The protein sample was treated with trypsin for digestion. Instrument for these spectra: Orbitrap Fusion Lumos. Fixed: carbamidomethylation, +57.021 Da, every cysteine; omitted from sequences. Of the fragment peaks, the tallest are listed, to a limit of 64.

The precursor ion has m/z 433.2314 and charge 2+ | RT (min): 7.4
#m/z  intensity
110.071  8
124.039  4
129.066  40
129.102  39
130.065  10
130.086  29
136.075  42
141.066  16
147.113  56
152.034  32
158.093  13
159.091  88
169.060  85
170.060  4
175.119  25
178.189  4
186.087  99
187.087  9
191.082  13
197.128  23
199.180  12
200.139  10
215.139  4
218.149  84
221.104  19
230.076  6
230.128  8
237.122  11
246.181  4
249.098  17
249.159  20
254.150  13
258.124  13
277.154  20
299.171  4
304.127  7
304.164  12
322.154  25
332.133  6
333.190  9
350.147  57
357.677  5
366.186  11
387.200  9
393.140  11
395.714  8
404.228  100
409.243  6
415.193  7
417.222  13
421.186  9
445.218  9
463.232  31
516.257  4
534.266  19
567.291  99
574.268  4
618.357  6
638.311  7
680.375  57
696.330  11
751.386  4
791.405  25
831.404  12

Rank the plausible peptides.
GQIYWAK 0.95

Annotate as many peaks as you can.
y1-H2O 129.102, y1-NH3 130.086, imm Y 136.075, y1 147.113, a2 158.093, imm W 159.091, b2-NH3 169.060, b2 186.087, y2-H2O 200.139, y2 218.149, internal WA-CO 230.128, internal IY-CO 249.159, internal WA 258.124, internal IY 277.154, b3 299.171, internal YW-CO 322.154, internal YW 350.147, y3-NH3 387.200, y3 404.228, internal YWA 421.186, internal IYW 463.232, internal IYWA 534.266, y4 567.291, y5 680.375, y6-NH3 791.405

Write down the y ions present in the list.
y1, y2, y3, y4 and y5.

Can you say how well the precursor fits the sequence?
Error in ppm: -1.3 (calculated m/z 433.2320).